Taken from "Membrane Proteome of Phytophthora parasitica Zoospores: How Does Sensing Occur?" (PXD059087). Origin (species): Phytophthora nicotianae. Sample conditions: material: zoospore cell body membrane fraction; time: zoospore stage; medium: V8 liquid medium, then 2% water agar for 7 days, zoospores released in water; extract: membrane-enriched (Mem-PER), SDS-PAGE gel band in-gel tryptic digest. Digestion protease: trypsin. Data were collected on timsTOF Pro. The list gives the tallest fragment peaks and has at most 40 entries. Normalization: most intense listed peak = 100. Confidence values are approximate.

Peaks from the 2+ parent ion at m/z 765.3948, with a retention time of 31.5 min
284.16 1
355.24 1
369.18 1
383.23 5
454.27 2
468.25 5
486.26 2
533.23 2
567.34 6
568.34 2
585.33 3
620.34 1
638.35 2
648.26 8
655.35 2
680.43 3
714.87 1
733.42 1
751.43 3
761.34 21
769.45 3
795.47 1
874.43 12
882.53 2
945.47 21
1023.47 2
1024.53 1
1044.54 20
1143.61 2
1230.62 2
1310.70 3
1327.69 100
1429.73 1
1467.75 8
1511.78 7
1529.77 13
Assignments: 533.23 y4, 648.26 y5 +D, 761.34 y6 +L, 874.43 y7 +I, 945.47 y8 +A, 1044.54 y9 +V, 1143.61 y10 +V, 1230.62 y11 +S, 1327.69 y12 +P, 714.87 y13²⁺ +T, 486.26 b5, 585.33 b6 +V, 769.45 b8 +AI, 882.53 b9 +L, 655.35 y12-H2O²⁺, 369.18 b4-H2O, 468.25 b5-H2O, 638.35 b7-H2O, 751.43 b8-H2O, 284.16 internal PSV, 383.23 internal PSVV, 454.27 internal PSVVA
Putative peptide: TTPSVVAILDNDER
P(correct): 99%
Close rivals: none
PTMs: none | Mass error: +1.1 ppm | Intensity explained: 82% | Backbone bonds with an ion: 10 of 13 | Measured neutral mass: 1528.775 Da